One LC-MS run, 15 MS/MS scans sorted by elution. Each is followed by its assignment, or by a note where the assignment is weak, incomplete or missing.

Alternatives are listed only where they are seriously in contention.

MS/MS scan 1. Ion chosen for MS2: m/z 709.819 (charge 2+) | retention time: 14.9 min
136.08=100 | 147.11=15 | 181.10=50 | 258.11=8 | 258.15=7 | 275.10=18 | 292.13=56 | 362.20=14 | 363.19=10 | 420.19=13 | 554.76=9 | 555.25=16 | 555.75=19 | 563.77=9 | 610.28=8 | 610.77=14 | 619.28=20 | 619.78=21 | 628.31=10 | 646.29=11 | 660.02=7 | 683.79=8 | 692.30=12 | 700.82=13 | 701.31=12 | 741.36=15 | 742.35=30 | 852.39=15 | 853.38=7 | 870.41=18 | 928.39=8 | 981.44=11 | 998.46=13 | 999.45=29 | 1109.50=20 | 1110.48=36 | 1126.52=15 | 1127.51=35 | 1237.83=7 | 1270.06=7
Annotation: y1 +K = 147.11; y3 +SQ(deam) = 363.19; y5 +HQ = 628.31; y7 +GG = 742.35; y8 +Q = 870.41; y9 +E = 999.45; y10 +Q = 1127.51; b2 +YQ = 292.13; b3 +Q = 420.19; b8 = 928.39; y2-H2O = 258.15; y8-H2O = 852.39; y8-NH3 = 853.38; y9-H2O = 981.44; y10-H2O = 1109.50; y10-NH3 = 1110.48; y10-H2O^2 = 555.25; y10-NH3^2 = 555.75; y11-H2O^2 = 619.28; y11-NH3^2 = 619.78; b2-NH3 = 275.10; prec-H2O^2 = 700.82; prec-NH3^2 = 701.31; internal QE = 258.11; Y immonium = 136.08
Possible sequences:
#1 YQQEQGGHQSQ(deam)K, 60%
#2 YQQEQGGHQ(deam)SQK, 35%
The peaks do not settle the modification site.
Measured neutral mass: 1417.623 Da

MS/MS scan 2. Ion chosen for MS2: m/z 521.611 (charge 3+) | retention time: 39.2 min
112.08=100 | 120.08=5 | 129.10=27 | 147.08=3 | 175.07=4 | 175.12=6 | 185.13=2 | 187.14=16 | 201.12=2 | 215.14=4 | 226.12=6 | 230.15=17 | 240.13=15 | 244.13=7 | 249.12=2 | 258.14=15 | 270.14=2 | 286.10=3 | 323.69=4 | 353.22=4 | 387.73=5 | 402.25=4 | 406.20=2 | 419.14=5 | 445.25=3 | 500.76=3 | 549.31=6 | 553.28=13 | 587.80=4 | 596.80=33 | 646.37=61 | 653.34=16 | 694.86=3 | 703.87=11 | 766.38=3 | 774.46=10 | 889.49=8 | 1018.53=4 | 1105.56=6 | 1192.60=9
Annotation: y1 +R = 175.12; y3 +NL = 402.25; y4 +F = 549.31; y5 +P = 646.37; y5^2 = 323.69; y6 +K = 774.46; y6^2 = 387.73; y7 +D = 889.49; y7^2 = 445.25; y8 +E = 1018.53; y9 +S = 1105.56; y9^2 = 553.28; y10 +S = 1192.60; y10^2 = 596.80; y11^2 +I = 653.34; y12^2 +T = 703.87; b2 +K(fo)T = 258.14; b12^2 = 694.86; y8-H2O^2 = 500.76; y10-H2O^2 = 587.80; b2-H2O = 240.13; b3-H2O = 353.22; a1 = 129.10; a2 = 230.15; internal SS-CO = 147.08; internal SS = 175.07; internal TI-CO = 187.14; internal IS = 201.12; internal TI = 215.14; internal DK = 244.13; internal SSED = 419.14; F immonium = 120.08
Possible sequences:
#1 K(fo)TISSEDKPFNLR, 90%
Calculated monoisotopic mass: 1561.8100 Da | Measured neutral mass: 1561.811 Da | Residues whose order the peaks leave open: N11-L12

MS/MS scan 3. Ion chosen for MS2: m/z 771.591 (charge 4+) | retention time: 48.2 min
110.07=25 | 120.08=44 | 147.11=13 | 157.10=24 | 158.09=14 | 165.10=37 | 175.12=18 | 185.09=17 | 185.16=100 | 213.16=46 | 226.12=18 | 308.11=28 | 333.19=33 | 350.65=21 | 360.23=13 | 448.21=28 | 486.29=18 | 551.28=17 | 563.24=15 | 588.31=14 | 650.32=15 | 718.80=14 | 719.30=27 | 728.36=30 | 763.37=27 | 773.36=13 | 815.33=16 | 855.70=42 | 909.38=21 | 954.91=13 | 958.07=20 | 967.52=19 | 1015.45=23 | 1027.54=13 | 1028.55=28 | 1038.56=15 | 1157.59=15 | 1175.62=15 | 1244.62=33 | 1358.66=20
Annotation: y1 +R = 175.12; y3 +GT = 333.19; y4 +D = 448.21; y5 +D = 563.24; y6^2 +H = 350.65; y7 +D = 815.33; y9 +SI = 1015.45; b2 +LV = 213.16; b3 +F = 360.23; y1-NH3 = 158.09; a2 = 185.16; internal PQ = 226.12; internal FC(cam) = 308.11; H immonium = 110.07; F immonium = 120.08
Possible sequences:
#1 LVFC(cam)PQQAEDDKC(cam)GDIGISIDHDDGTR with a sodium ion in place of a proton (+21.982 Da) (unlocalised), 40%
#2 something else, 60%
Measured neutral mass: 3082.335 Da

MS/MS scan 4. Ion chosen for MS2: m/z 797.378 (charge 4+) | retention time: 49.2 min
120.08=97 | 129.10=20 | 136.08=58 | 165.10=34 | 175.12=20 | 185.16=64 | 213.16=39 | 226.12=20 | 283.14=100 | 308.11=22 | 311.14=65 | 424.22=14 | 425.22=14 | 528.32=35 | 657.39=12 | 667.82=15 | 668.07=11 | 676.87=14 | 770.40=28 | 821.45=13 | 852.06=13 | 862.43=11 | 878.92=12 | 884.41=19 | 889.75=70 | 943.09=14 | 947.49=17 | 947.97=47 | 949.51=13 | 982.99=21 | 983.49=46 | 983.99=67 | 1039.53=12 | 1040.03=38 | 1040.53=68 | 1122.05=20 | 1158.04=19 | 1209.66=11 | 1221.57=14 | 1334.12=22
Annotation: y1 +R = 175.12; y12^2 = 676.87; y15^2 +C(cam)ED = 878.92; y21^2 = 1221.57; y23^2 +PQ = 1334.12; y23^3 = 889.75; y24^3 +C(cam) = 943.09; b2 +LV = 213.16; a2 = 185.16; F immonium = 120.08
Possible sequences:
#1 LVFC(cam)PQQAEDNKC(cam)EDIGIQIDDD(-h2o)GIRR, 10%
#2 LVFC(cam)PQQAEDNKC(cam)EDIGIQID(-h2o)DDGIRR, 10%
#3 LVFC(cam)PQQAEDNKC(cam)EDIGIQIDD(-h2o)DGIRR, 10%
#4 something else, 70%
The peaks do not settle the modification site.
Measured neutral mass: 3185.483 Da

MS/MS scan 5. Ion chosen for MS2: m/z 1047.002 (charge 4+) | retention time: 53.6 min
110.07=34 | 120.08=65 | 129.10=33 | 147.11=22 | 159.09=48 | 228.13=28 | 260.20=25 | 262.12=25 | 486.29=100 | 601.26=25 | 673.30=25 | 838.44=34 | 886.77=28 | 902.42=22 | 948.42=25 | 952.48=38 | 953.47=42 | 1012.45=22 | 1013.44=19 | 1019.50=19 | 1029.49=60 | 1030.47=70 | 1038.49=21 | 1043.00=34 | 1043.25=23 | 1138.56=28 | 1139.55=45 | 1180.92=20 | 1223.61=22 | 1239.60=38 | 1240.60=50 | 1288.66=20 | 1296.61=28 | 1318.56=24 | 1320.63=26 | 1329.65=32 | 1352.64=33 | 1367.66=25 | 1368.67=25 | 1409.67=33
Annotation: y1 +K = 147.11; y2 +L = 260.20; y4 +PE = 486.29; y7 +SQH = 838.44; y8 +N(deam) = 953.47; y9 +W = 1139.55; y10 +T = 1240.60; y11 +Q = 1368.67; y21^2 = 1223.61; y23^2 +PD = 1329.65; y23^3 = 886.77; y27^3 = 1029.49; y31^3 = 1180.92; b2 +LN = 228.13; b24^2 = 1352.64; y1-H2O = 129.10; y23-H2O^2 = 1320.63; H immonium = 110.07; W immonium = 159.09
Possible sequences:
#1 LNEC(cam)QLNNLN(deam)ALEPDHRVESEGGLIQTWN(deam)SQHPELK, 25%
#2 LNEC(cam)QLN(deam)NLNALEPDHRVESEGGLIQTWN(deam)SQHPELK, 25%
#3 LNEC(cam)QLNN(deam)LNALEPDHRVESEGGLIQTWN(deam)SQHPELK, 20%
#4 LNEC(cam)Q(deam)LNNLNALEPDHRVESEGGLIQTWN(deam)SQHPELK, 10%
#5 something else, 20%
The peaks do not settle the modification site.
Measured neutral mass: 4183.979 Da

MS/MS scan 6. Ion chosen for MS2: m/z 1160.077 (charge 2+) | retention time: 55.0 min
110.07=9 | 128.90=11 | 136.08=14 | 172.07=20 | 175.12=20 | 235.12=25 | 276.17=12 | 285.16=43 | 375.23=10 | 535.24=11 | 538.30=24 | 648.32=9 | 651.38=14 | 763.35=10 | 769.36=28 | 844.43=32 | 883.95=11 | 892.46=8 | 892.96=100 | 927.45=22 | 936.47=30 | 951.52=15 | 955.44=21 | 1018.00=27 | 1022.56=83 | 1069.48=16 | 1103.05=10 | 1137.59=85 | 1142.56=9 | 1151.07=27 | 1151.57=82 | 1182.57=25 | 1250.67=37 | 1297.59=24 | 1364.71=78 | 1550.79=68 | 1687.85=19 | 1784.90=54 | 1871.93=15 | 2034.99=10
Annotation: y1 +R = 175.12; y2 +T = 276.17; y3 +V = 375.23; y4 +Y = 538.30; y5 +I = 651.38; y8 +NSV = 951.52; y9 +A = 1022.56; y10 +N(deam) = 1137.59; y11 +L = 1250.67; y12 +N = 1364.71; y13 +W = 1550.79; y14 +H = 1687.85; y14^2 = 844.43; y15 +P = 1784.90; y15^2 = 892.96; y16 +S = 1871.93; y16^2 = 936.47; y17 +Y = 2034.99; y17^2 = 1018.00; y19^2 +GI = 1103.05; b2 +NG = 172.07; b3 +I = 285.16; b5 +YS = 535.24; b7 +PH = 769.36; b8 +W = 955.44; b9 +N = 1069.48; b10 +L = 1182.57; b11 +N(deam) = 1297.59; y15-H2O^2 = 883.95; a8 = 927.45; prec-H2O^2 = 1151.07; prec-NH3^2 = 1151.57; internal PH = 235.12; internal PHWNL = 648.32; internal PHWNLN(deam) = 763.35; H immonium = 110.07; Y immonium = 136.08
Possible sequences:
#1 NGIYSPHWNLN(deam)ANSVIYVTR, 99%
Calculated monoisotopic mass: 2318.1444 Da | Measured neutral mass: 2318.139 Da | Residues whose order the peaks leave open: N13-V15

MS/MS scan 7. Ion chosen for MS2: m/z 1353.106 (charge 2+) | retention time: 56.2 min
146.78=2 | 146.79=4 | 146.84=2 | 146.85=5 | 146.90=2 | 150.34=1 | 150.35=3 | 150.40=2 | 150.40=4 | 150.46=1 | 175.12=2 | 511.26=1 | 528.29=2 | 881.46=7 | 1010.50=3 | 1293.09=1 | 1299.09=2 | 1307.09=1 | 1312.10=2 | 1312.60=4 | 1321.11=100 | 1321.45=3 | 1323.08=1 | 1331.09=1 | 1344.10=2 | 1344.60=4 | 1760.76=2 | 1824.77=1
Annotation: y1 +R = 175.12; y4 +PQQ = 528.29; y7 +PQQ = 881.46; y8 +E = 1010.50; b16 = 1824.77; y4-NH3 = 511.26; b16-CH4SO = 1760.76; prec-CH4SO^2 = 1321.11; prec-H2O^2 = 1344.10; prec-NH3^2 = 1344.60
Possible sequences:
#1 GIFGM(ox)IYPGC(cam)PSTFEEPQQPQQR with a sodium ion in place of a proton (+21.982 Da) (unlocalised), 20%
#2 GIFGMIYP(ox)GC(cam)PSTFEEPQQPQQR, carrying a sodium ion in place of a proton (+21.982 Da) at an undetermined site, 15%
#3 something else, 65%
The peaks do not settle the modification site.
Measured neutral mass: 2704.197 Da

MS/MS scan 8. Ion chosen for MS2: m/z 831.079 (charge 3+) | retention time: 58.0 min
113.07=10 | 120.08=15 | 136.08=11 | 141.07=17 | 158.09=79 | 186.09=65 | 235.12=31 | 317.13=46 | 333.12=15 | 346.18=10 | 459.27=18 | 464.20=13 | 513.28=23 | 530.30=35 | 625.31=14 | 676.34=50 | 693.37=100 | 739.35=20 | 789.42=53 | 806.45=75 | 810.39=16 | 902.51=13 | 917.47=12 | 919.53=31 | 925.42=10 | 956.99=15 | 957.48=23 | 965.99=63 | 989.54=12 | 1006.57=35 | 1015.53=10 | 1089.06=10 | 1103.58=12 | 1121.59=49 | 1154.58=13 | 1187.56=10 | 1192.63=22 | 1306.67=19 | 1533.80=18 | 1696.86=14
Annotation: y3 +NGR = 346.18; y4 +L = 459.27; y5 +A = 530.30; y6 +Y = 693.37; y7 +I = 806.45; y8 +I = 919.53; y9 +S = 1006.57; y10 +N(-nh3) = 1103.58; y17^2 = 956.99; b2 +NA = 186.09; b3 +M(ox) = 333.12; y5-NH3 = 513.28; y6-NH3 = 676.34; y7-NH3 = 789.42; y8-NH3 = 902.51; y9-NH3 = 989.54; a2 = 158.09; internal PH = 235.12; internal PHYNL = 625.31; internal PHYNLN = 739.35; F immonium = 120.08; Y immonium = 136.08; y17^2+i = 957.48
Possible sequences:
#1 NAM(ox)FVPHYNLNAN(-nh3)SIIYALNGR, 40%
#2 NAMFVP(ox)HYNLNAN(-nh3)SIIYALNGR, 10%
#3 NAMFVPH(ox)YNLNAN(-nh3)SIIYALNGR, 10%
#4 NAM(ox)FVPHYNLN(-nh3)ANSIIYALNGR, 5%
#5 something else, 35%
The peaks do not settle the modification site.
Measured neutral mass: 2490.215 Da

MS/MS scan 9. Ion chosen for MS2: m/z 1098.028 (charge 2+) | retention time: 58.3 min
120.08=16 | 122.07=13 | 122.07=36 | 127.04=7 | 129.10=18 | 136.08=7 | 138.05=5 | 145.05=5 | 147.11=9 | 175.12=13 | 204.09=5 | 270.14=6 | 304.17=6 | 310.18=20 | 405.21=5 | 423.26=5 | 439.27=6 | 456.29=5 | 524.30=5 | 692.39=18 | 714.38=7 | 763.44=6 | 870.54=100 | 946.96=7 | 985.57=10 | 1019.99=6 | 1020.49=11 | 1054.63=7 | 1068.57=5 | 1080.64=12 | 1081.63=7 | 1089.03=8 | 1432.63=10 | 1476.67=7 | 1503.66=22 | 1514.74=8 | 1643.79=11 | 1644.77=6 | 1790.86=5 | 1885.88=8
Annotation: y1 +K = 147.11; y2 +Y = 310.18; y3 +L = 423.26; y4 +T = 524.30; y6 +PA = 692.39; y7 +A = 763.44; y14 = 1514.74; y15 +E = 1643.79; y16 +F = 1790.86; y18^2 +FT = 1019.99; b3 +GVF = 304.17; b4 +T = 405.21; b13 = 1432.63; b14 +A = 1503.66; b18 = 1885.88; a2 = 129.10; prec-H2O^2 = 1089.03; internal PAT = 270.14; F immonium = 120.08; Y immonium = 136.08; y18^2+i = 1020.49
Possible sequences:
#1 GVFTFEDETTSPVAPATLYK with a sodium ion in place of a proton (+21.982 Da); the site is not settled, 90%
Measured neutral mass: 2194.041 Da

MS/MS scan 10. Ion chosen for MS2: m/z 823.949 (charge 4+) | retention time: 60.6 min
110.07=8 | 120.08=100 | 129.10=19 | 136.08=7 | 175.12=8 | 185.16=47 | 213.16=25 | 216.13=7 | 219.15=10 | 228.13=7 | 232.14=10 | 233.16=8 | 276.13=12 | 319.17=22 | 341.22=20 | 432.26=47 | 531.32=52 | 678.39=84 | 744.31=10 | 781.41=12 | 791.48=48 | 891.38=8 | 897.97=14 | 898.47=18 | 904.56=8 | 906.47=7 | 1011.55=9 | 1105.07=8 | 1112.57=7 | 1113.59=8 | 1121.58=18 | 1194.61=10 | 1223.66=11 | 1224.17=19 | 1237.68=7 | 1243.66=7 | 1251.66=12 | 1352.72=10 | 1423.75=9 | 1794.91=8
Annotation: y1 +R = 175.12; y2 +G = 232.14; y3 +S = 319.17; y4 +L = 432.26; y5 +V = 531.32; y6 +F = 678.39; y7 +L = 791.48; y8 +L = 904.56; y11 +ADF = 1237.68; y12 +D = 1352.72; y13 +A = 1423.75; y16 +PHH = 1794.91; y16^2 = 897.97; b2 +IV = 213.16; b3 +Q = 341.22; b20^2 = 1121.58; b22^2 +FL = 1251.66; b20-H2O^2 = 1112.57; a2 = 185.16; internal SK = 216.13; internal VQ = 228.13; internal QF = 276.13; H immonium = 110.07; F immonium = 120.08; y16^2+i = 898.47
Possible sequences:
#1 IVQFQSKP(ox)NTILLPHHADADFLLFVLSGR, 45%
#2 something else, 55%
Measured neutral mass: 3291.767 Da

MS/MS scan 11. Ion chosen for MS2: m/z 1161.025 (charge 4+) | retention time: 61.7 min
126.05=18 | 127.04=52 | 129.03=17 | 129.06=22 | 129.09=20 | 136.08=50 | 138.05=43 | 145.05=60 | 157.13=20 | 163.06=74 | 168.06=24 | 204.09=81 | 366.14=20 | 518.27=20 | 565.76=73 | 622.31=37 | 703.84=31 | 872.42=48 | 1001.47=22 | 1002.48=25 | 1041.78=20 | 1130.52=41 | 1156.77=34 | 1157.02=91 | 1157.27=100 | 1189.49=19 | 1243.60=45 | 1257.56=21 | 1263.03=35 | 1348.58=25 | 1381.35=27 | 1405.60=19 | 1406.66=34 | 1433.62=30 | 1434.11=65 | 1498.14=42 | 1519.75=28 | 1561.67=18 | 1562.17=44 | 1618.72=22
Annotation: y4 = 518.27; y7 +PQE = 872.42; y20^2 = 1189.49; y21^2 +F = 1263.03; y25^2 = 1433.62; y27^2 +QQ = 1561.67; b9 = 1001.47; b10 +E = 1130.52; b10^2 = 565.76; b11 +I = 1243.60; b11^2 = 622.31; b12 +Y = 1406.66; b12^2 = 703.84; b13 +I = 1519.75; b18^2 = 1002.48; prec-NH3^4 = 1156.77; Y immonium = 136.08; prec-NH3^4+i = 1157.02; prec-NH3^4+2i = 1157.27; y25^2+i = 1434.11; y27^2+i = 1562.17
Possible sequences:
#1 RPSYTNGPQEIYIQQGNGIFGMIFPGC(cam)PSTYQEPQESQQR with a calcium ion in place of two protons (+37.947 Da) (unlocalised), 40%
#2 something else, 60%
Measured neutral mass: 4640.071 Da

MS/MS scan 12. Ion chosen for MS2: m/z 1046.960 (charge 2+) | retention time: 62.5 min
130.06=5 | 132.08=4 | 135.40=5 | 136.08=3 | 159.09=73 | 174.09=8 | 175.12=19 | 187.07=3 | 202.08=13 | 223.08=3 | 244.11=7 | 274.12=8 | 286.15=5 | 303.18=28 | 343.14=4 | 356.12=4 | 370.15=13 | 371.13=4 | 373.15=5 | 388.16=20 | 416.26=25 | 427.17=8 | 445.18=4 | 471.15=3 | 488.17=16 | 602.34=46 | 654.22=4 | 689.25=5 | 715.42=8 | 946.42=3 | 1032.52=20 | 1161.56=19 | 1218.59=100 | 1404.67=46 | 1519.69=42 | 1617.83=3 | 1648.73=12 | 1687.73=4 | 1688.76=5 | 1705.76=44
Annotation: y1 +R = 175.12; y2 +Q = 303.18; y3 +I = 416.26; y4 +W = 602.34; y5 +I = 715.42; y8 +D(-h2o)GY = 1032.52; y9 +E = 1161.56; y10 +G = 1218.59; y11 +W = 1404.67; y12 +D = 1519.69; y13 +E = 1648.73; y14 +G = 1705.76; y15^2 +W = 946.42; b2 +NS = 202.08; b3 +W = 388.16; b4 +G = 445.18; b6 +ED = 689.25; y2-NH3 = 286.15; y14-H2O = 1687.73; b3-H2O = 370.15; b3-NH3 = 371.13; b4-H2O = 427.17; a2 = 174.09; internal GE = 187.07; internal WG = 244.11; internal SW = 274.12; internal WGE = 373.15; internal WGED = 488.17; Y immonium = 136.08; W immonium = 159.09
Possible sequences:
#1 NSWGEDWGED(-h2o)GYIWIQR, 85%
#2 something else, 15%
Calculated monoisotopic mass: 2091.9075 Da | Measured neutral mass: 2091.905 Da | Residues whose order the peaks leave open: N1-S2, D10-Y12

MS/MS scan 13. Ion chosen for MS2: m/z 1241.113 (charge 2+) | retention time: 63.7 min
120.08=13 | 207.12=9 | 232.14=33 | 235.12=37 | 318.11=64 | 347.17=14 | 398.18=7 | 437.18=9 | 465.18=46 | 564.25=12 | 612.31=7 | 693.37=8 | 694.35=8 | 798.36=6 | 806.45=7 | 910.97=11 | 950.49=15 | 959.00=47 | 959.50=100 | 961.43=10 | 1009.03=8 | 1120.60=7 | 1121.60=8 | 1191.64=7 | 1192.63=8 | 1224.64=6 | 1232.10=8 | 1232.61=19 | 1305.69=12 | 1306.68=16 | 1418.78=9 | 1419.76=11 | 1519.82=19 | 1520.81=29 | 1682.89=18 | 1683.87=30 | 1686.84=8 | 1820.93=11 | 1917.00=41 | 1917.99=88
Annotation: y2 +GR = 232.14; y3 +N(deam) = 347.17; y6 +YAL = 694.35; y10 = 1121.60; y11 +A = 1192.63; y12 +N = 1306.68; y13 +L = 1419.76; y14 +T = 1520.81; y15 +Y = 1683.87; y16 +H = 1820.93; y16^2 = 910.97; y17 +P = 1917.99; y17^2 = 959.50; y18^2 +V = 1009.03; b3 +N(deam)AM = 318.11; b4 +F = 465.18; b5 +V = 564.25; b7 +PH = 798.36; b8 +Y = 961.43; y17-H2O^2 = 950.49; a4 = 437.18; prec-H2O^2 = 1232.10; prec-NH3^2 = 1232.61; internal PH-CO = 207.12; internal PH = 235.12; internal PHY = 398.18; internal PHYTL = 612.31; F immonium = 120.08
Possible sequences:
#1 N(deam)AMFVPHYTLNANSIIYALN(deam)GR, 85%
#2 something else, 15%
Calculated monoisotopic mass: 2480.2158 Da | Measured neutral mass: 2480.211 Da | Residues whose order the peaks leave open: N1-M3, N13-I16, Y17-L19, G21-R22

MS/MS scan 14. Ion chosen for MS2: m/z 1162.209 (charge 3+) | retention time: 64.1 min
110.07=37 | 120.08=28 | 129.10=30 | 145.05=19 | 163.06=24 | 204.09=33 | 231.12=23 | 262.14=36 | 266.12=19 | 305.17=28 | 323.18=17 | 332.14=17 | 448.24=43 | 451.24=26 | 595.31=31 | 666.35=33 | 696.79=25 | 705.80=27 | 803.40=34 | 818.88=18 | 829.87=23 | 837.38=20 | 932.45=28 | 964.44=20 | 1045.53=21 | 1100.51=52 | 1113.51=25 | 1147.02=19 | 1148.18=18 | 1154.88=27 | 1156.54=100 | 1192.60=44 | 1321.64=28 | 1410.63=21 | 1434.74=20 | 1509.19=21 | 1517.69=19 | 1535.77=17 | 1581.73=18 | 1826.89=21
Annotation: y2 +DK = 262.14; y4 +SV = 448.24; y5 +F = 595.31; y6 +A = 666.35; y7 +H = 803.40; y8 +E = 932.45; y9 +L = 1045.53; y10 +F = 1192.60; y11 +E = 1321.64; y13 +TL = 1535.77; y16 +SGF = 1826.89; y27^2 = 1517.69; y28^2 +Q = 1581.73; y29^3 +H = 1100.51; b3 +GKH = 323.18; b4 +Q = 451.24; b7 +QEE = 837.38; b15^2 = 829.87; b21^2 = 1147.02; y1-H2O = 129.10; y27-NH3^2 = 1509.19; b3-H2O = 305.17; prec-NH3^3 = 1156.54; internal HQ = 266.12; H immonium = 110.07; F immonium = 120.08
Possible sequences:
#1 GKHQQEEENEGGSILSGFTLEFLEHAFSVDK with a sodium ion in place of a proton (+21.982 Da); the site is not settled, 90%
Measured neutral mass: 3483.605 Da

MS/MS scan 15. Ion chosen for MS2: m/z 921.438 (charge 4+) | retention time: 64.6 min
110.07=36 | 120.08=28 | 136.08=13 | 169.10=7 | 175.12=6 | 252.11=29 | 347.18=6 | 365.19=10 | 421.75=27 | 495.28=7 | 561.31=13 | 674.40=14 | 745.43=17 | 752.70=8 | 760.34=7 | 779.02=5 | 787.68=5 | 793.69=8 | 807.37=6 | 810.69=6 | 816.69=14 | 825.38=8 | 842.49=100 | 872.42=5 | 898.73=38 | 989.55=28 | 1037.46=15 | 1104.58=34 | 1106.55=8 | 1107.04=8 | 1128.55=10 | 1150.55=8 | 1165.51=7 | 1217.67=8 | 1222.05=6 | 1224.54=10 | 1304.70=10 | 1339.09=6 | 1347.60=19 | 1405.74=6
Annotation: nothing assigned
Possible sequences: unidentified
Measured neutral mass: 3681.723 Da

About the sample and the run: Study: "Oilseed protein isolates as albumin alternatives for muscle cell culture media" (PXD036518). The sample was digested using trypsin. Instrument used: Orbitrap Exploris 480. Fragmentation used: HCD.